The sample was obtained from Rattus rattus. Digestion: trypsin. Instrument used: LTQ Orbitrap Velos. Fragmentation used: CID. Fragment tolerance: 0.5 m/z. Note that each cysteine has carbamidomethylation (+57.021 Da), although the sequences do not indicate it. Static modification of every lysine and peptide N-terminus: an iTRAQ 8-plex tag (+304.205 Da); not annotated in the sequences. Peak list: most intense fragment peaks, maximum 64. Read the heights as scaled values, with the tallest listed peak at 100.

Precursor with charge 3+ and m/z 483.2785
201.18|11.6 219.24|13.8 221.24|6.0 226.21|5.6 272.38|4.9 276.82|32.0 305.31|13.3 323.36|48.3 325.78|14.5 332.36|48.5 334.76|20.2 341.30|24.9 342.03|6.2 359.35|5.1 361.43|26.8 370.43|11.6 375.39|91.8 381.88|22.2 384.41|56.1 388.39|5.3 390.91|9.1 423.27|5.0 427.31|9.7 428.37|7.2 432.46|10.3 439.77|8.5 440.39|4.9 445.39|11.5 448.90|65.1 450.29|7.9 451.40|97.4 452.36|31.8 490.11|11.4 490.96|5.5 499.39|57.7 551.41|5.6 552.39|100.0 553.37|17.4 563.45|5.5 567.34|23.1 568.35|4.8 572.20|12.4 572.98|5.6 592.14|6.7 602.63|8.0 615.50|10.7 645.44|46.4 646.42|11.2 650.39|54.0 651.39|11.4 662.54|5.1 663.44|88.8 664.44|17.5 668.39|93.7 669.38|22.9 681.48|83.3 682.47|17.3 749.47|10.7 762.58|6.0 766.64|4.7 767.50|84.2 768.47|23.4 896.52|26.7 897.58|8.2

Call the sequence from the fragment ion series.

Converting the precursor at m/z 483.2785 (3+) to neutral mass gives 1446.814 Da.

The y series goes from the C-terminus, and its starting value is water plus a proton (19.018):
y1 451.40: +432.38 = K(+304.21)
y2 552.39: +100.99 = T
y3 681.48: +129.09 = E
Delta (MH+ - last y): 766.34 = a gap, not read here

b ladder from the N-terminus, baseline proton = 1.007:
b2 567.34: +566.33 = a gap that may be D + F, or D + M(+15.99), or M + M, or V + Y, after taking off the terminal +304.21 (this step gives no order)
b3 668.39: +101.05 = T
b4 767.50: +99.11 = V
b5 896.52: +129.02 = E
The whole peptide (MH+ - H2O) lies 533.29 above the last b ion, matching a gap that may be K(+304.21) + T (this step gives no order)

Result: [566.33 Da]TVETK, incomplete where a mass is shown.

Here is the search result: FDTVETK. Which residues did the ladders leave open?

(+304.21)-FD accounts for the 566.33 gap (calc. 566.301).
Total: 1446.818 Da calculated, 1446.814 Da from the precursor.

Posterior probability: 0.99
Interpreted peaks: {"y1": 451.40, "y1 2+": 226.21, "y2": 552.39, "y2 2+": 276.82, "y3": 681.48, "y3 2+": 341.30, "y4 2+": 390.91, "b2": 567.34, "b3": 668.39, "b4": 767.50, "b4 2+": 384.41, "b5": 896.52, "b5 2+": 448.90, "y4-H2O": 762.58, "y4-H2O 2+": 381.88, "y5-H2O 2+": 432.46, "b3-H2O": 650.39, "b4-H2O": 749.47, "b4-H2O 2+": 375.39, "b5-H2O 2+": 439.77, "y2 iso1": 553.37, "b2 iso1": 568.35, "b3-H2O iso1": 651.39, "b3 iso1": 669.38, "y3 iso1": 682.47, "b4 iso1": 768.47, "b5 iso1": 897.58}